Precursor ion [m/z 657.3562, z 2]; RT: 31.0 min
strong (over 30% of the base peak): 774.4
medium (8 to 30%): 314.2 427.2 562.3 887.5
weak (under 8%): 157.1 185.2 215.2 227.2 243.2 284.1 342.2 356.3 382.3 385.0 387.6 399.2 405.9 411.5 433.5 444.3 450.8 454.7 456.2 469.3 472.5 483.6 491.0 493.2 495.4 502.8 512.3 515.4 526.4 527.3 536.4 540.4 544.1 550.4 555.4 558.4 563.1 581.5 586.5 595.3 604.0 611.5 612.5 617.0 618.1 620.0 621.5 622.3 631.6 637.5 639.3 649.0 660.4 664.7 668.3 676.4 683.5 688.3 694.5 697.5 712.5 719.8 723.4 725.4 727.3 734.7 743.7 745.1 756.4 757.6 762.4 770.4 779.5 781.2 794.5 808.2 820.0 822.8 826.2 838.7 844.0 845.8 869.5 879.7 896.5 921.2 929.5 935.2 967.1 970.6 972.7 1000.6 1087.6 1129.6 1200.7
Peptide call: LAELIPDATTNR (0.99)
Elemental formula: C56H96N16O20; Theoretical neutral mass: 1312.6987 Da; Precursor error: -0.6 ppm; Share of listed intensity explained: 55%; Measured neutral mass: 1312.698 Da; Stretches of unproven order: L1-A2, P6-D7, A8-R12
What each peak is: 562.3 y5; 774.4 y7; 887.5 y8; 1000.6 y9; 1129.6 y10; 185.2 b2; 314.2 b3; 427.2 b4; 540.4 b5; 869.5 y8-H2O; 399.2 a4; 512.3 a5; 563.1 y5+i

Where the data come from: Recorded for this sample: run type: fraction series; organism: Candidatus Nanohaloarchaeum antarcticus with Halorubrum lacusprofundi (enrichment co-culture); material: cells (whole cell protein extract); extract: SDS-PAGE gel slice, in-gel trypsin digest; fraction: gel slice 95-175 kDa. Proteins were subjected to digestion with trypsin. The data come from Orbitrap Fusion Lumos. Low-resolution MS/MS; allow 0.5 m/z on fragment masses.